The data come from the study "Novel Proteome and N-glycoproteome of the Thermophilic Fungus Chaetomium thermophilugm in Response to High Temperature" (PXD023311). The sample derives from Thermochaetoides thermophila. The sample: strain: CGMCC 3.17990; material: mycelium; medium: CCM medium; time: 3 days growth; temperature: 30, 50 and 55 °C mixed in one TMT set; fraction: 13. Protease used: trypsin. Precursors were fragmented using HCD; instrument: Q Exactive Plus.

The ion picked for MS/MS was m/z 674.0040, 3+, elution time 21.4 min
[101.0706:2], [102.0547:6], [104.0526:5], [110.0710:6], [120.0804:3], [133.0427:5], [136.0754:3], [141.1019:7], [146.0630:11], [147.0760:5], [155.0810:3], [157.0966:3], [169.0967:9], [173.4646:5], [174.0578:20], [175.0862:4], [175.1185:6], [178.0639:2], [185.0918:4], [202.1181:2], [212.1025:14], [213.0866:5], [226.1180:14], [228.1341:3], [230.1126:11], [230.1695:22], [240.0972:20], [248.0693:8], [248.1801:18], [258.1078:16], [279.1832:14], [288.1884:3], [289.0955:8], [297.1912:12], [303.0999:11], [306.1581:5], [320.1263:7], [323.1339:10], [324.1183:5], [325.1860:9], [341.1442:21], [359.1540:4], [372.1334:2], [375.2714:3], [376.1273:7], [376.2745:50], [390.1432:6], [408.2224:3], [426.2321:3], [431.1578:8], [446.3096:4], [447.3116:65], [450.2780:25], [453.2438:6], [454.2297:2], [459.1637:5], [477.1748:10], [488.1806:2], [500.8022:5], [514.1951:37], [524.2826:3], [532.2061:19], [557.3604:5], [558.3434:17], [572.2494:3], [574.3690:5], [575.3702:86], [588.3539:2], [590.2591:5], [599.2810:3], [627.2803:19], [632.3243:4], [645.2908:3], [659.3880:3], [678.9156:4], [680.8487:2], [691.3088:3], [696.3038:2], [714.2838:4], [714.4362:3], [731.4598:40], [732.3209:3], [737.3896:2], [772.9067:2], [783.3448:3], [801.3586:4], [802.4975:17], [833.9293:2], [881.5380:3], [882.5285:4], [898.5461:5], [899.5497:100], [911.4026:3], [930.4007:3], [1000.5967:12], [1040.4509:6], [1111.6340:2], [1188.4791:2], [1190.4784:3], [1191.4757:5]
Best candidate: (ac)-MEQTLSC(cam)QTPAGVQAK(tmt) (very high, 99%)
Modifications: acetylation on the N-terminus, carbamidomethylation on C7 and a TMT 6/10/11-plex tag on K16 | Chemical formula: C81[13C]4H143N22[15N]O29S2 | Theoretical neutral mass: 2018.9968 Da | Matched intensity: 78% | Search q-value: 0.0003 | Source protein: Cholesterol oxidase (CTHT_0027980, G0S7F7) | Taxon: Chaetomium thermophilum | Precursor neutral mass: 2018.990 Da | Order not fixed by the main ion series: C7-Q8, G12-V13
Peak identities: 101.07 [immonium Q]; 102.05 [immonium E]; 104.05 [immonium M]; 133.04 [immonium C(cam)]; 141.10 [internal-PA-CO]; 146.06 [a1+]; 157.10 [internal-GV]; 169.10 [internal-PA]; 174.06 [b1+]; 202.12 [internal-QT-CO]; 212.10 [internal-QT-H2O]; 226.12 [internal-PAG]; 228.13 [internal-VQ]; 230.11 [internal-QT]; 230.17 [intact tag]; 240.10 [internal-EQ-H2O]; 248.07 [internal-SC(cam)]; 258.11 [internal-EQ]; 288.19 [y3++]; 289.10 [internal-C(cam)Q]; 303.10 [b2+]; 325.19 [internal-PAGV]; 341.14 [internal-EQT-H2O]; 359.15 [internal-EQT]; 372.13 [internal-C(cam)QT-H2O]; 376.13 [internal-SC(cam)Q]; 376.27 [y1+]; 390.14 [internal-C(cam)QT]; 431.16 [b3+]; 447.31 [y2+]; 450.28 [y7++]; 453.24 [internal-PAGVQ]; 477.17 [internal-SC(cam)QT]; 500.80 [y8++]; 514.20 [b4-H2O+]; 524.28 [internal-PAGVQA]; 532.21 [b4+]; 557.36 [y3-H2O+]; 558.34 [y3-NH3+]; 575.37 [y3+]; 627.28 [b5-H2O+]; 645.29 [b5+]; 714.44 [y5-NH3+]; 731.46 [y5+]; 732.32 [b6+]; 802.50 [y6+]; 882.53 [y7-NH3+]; 899.55 [y7+]; 1000.60 [y8+]; 1111.63 [y9-NH3+]